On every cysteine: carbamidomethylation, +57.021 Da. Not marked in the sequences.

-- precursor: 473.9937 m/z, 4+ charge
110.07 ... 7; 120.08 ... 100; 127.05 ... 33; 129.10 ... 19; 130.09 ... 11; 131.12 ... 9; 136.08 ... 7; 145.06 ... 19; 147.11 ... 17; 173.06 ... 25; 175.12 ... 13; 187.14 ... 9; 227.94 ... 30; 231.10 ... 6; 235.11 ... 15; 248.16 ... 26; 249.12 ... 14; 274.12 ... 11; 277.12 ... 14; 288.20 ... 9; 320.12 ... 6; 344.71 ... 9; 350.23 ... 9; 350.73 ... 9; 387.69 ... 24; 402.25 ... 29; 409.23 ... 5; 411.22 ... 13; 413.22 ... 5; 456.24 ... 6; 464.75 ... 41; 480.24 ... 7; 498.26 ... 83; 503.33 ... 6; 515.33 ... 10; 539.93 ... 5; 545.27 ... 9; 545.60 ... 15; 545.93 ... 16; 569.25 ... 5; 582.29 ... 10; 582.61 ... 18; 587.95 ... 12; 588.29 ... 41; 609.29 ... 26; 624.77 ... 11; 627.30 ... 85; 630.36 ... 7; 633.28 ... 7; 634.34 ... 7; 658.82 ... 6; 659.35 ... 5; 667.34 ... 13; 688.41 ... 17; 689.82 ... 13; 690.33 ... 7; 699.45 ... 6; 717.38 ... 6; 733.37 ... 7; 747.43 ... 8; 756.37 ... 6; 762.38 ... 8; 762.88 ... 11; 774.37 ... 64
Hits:
1) LQQW(+3.99)HREHGSDLNLR - 0.40
Measured neutral mass: 1891.946 Da
Fragment assignments:
110.07 ... 7 imm. H; 120.08 ... 100 unknown; 127.05 ... 33 unknown; 129.10 ... 19 unknown; 130.09 ... 11 unknown; 131.12 ... 9 unknown; 136.08 ... 7 unknown; 145.06 ... 19 unknown; 147.11 ... 17 unknown; 173.06 ... 25 unknown; 175.12 ... 13 y1; 187.14 ... 9 unknown; 227.94 ... 30 unknown; 231.10 ... 6 unknown; 235.11 ... 15 unknown; 248.16 ... 26 unknown; 249.12 ... 14 unknown; 274.12 ... 11 unknown; 277.12 ... 14 unknown; 288.20 ... 9 y2; 320.12 ... 6 unknown; 344.71 ... 9 unknown; 350.23 ... 9 unknown; 350.73 ... 9 unknown; 387.69 ... 24 unknown; 402.25 ... 29 y3; 409.23 ... 5 unknown; 411.22 ... 13 unknown; 413.22 ... 5 unknown; 456.24 ... 6 y8++; 464.75 ... 41 unknown; 480.24 ... 7 unknown; 498.26 ... 83 unknown; 503.33 ... 6 unknown; 515.33 ... 10 y4; 539.93 ... 5 unknown; 545.27 ... 9 unknown; 545.60 ... 15 unknown; 545.93 ... 16 unknown; 569.25 ... 5 unknown; 582.29 ... 10 unknown; 582.61 ... 18 unknown; 587.95 ... 12 unknown; 588.29 ... 41 unknown; 609.29 ... 26 unknown; 624.77 ... 11 unknown; 627.30 ... 85 unknown; 630.36 ... 7 y5; 633.28 ... 7 unknown; 634.34 ... 7 unknown; 658.82 ... 6 y11-NH3++; 659.35 ... 5 unknown; 667.34 ... 13 y11++; 688.41 ... 17 unknown; 689.82 ... 13 b11++; 690.33 ... 7 unknown; 699.45 ... 6 unknown; 717.38 ... 6 unknown; 733.37 ... 7 unknown; 747.43 ... 8 unknown; 756.37 ... 6 unknown; 762.38 ... 8 y12++; 762.88 ... 11 y12++ M+1; 774.37 ... 64 unknown

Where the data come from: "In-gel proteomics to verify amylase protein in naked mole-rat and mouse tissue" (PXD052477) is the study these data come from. Species in the dataset: Mus musculus and Heterocephalus glaber. Recorded for this sample: extract: in-gel tryptic digest. The protease here was trypsin. Fragmentation by HCD; spectra measured on Orbitrap Exploris 480.